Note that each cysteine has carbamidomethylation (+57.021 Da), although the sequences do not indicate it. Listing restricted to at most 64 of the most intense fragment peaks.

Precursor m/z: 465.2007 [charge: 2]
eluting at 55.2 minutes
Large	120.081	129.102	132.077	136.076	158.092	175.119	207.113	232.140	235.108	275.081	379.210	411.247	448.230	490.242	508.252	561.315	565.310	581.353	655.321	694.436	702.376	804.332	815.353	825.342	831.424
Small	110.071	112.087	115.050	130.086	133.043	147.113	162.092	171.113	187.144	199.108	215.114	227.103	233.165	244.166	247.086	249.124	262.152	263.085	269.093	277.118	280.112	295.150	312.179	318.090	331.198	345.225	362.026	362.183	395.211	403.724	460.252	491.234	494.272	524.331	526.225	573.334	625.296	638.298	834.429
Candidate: NCFEFGR
Confidence: firm
Modifications: only the fixed ones | Formula: C40H56N12O12S | Bond coverage: 6 of 6 | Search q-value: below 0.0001 | Protein: Armadillo repeat-containing domain-containing protein (g.29962, A0A1B6G3K0) | Precursor neutral mass: 928.387 Da
Fragment ions:
* 655.321 = y5
* 508.252 = y4
* 379.210 = y3
* 175.119 = y1
* 120.081 = immonium F
* 158.092 = y1-17
* 490.242 = y4-18
* 232.140 = y2
* 815.353 = y6
* 275.081 = b2
* 362.183 = y3-17
* 133.043 = immonium C(cam)
* 215.114 = y2-17
* 247.086 = a2
* 638.298 = y5-17
* 112.087 = immonium R-17
Probably co-isolated: SFIGIVHR/2 at m/z 464.77, with b2 235.108, y2 312.179, y3 411.247, y4 524.331, y5 581.353, y6 694.436

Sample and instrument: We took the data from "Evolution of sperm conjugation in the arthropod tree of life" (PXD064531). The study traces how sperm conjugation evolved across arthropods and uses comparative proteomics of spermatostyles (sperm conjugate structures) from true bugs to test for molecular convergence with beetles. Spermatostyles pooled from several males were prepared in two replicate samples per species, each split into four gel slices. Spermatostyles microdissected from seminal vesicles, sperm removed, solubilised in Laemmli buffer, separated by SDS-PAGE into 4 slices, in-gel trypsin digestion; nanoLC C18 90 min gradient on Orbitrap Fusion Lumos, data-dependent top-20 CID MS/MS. Sample details: organism: Cuerna striata; material: spermatostyles (pooled from several males); extract: SDS-PAGE gel slice, in-gel tryptic digest; fraction: gel slice 2. The proteins were cleaved with trypsin. What were the spectra measured on? Orbitrap Fusion Lumos.